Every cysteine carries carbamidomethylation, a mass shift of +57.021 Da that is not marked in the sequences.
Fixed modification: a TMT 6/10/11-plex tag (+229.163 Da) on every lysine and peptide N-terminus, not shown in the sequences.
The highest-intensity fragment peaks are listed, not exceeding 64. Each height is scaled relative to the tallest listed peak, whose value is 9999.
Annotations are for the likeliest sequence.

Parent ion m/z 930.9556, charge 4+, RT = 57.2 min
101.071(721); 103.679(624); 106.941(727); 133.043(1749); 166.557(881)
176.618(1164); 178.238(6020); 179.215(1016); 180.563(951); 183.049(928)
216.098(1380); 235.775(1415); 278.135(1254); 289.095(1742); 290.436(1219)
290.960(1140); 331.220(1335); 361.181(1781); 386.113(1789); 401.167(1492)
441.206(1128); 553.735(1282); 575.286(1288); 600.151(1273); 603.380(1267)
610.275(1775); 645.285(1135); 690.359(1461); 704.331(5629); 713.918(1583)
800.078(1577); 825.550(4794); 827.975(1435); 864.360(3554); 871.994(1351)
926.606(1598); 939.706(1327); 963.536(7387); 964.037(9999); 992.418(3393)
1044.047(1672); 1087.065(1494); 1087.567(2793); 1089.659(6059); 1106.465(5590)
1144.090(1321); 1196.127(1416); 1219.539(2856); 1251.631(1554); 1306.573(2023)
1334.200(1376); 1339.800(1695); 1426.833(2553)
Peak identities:
| m/z | ion |
|---|---|
| 964.037 | y_15++ 13C |
| 963.536 | y_15++ |
| 1089.659 | y_7 |
| 704.331 | b_4 |
| 1106.465 | b_7 |
| 825.550 | y_5 |
| 864.360 | b_5 |
| 992.418 | b_6 |
| 1219.539 | b_8 |
| 1087.567 | y_17++ 13C |
| 1426.833 | y_10 |
| 1306.573 | b_9 |
| 133.043 | Imm-C(cam) |
| 289.095 | int CQ |
| 1339.800 | y_9 |
| 926.606 | y_6 |
| 713.918 | y_10++ |
| 1251.631 | y_20++ |
| 1087.065 | y_17++ |
| 401.167 | int PSSE |
| 827.975 | y_12++ |
| 216.098 | int SQ |
| 331.220 | a_1 |
| 1144.090 | y_18++ |
| 575.286 | b_3 |
| 101.071 | Imm-Q |
Sequence: EESECQNLSQNSCPSSEVSHIYTPVKPR [0.99]
Molecular formula: C150[13C]8H252N42[15N]2O55S2 | Calculated monoisotopic mass: 3719.7925 Da | Precursor mass error: +0.2 ppm | Explained intensity: 66% | Cleavages seen: 16 of 27 | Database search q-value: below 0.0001 | Protein's organism: Felis catus | Precursor neutral mass: 3719.793 Da

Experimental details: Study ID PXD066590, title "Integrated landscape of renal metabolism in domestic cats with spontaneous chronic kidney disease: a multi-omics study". The sample was obtained from Felis catus. Recorded for this sample: material: kidney medulla. The peptides come from proteins digested with trypsin. Instrument used: Orbitrap Fusion Lumos.